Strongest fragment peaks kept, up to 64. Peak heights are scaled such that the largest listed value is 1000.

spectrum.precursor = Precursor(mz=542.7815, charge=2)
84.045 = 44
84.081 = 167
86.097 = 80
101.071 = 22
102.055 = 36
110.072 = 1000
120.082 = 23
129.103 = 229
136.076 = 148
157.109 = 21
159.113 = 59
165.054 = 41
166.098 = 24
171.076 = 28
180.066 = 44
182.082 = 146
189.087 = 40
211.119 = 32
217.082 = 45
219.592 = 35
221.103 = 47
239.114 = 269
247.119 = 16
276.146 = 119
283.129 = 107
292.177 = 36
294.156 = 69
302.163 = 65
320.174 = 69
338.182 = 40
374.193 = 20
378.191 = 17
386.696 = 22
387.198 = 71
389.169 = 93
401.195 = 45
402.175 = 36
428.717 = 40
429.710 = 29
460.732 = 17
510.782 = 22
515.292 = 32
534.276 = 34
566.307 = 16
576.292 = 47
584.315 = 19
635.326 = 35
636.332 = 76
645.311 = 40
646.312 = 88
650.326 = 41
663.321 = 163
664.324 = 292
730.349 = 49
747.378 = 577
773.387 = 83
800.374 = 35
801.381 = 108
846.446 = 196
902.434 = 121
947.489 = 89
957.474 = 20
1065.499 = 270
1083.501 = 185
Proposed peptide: HTVPPTGGRY, probability 99%
Mods: none
Monoisotopic mass: 1083.5461 Da
Error: +2.1 ppm
Matched intensity: 45%
Cleavages seen: 6 of 9
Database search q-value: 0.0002
From protein: P3 protein (SLC10A3, P09131)
Neutral mass: 1083.548 Da
Fragment ions:
182.082 → y1
650.326 → y6
846.446 → y8
947.489 → y9
239.114 → b2
338.182 → b3
747.378 → b8
374.193 → b8(2+)
730.349 → y7-NH3
221.103 → b2-H2O
320.174 → b3-H2O
211.119 → a2
566.307 → int(PPTGGR)
110.072 → H immonium
136.076 → Y immonium

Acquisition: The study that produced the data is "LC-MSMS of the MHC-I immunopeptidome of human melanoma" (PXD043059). The sample comes from Homo sapiens. The sample: extract: MHC class I immunoprecipitated peptides. Digestion: none; peptides measured without protease treatment. Data were collected on orbitrap.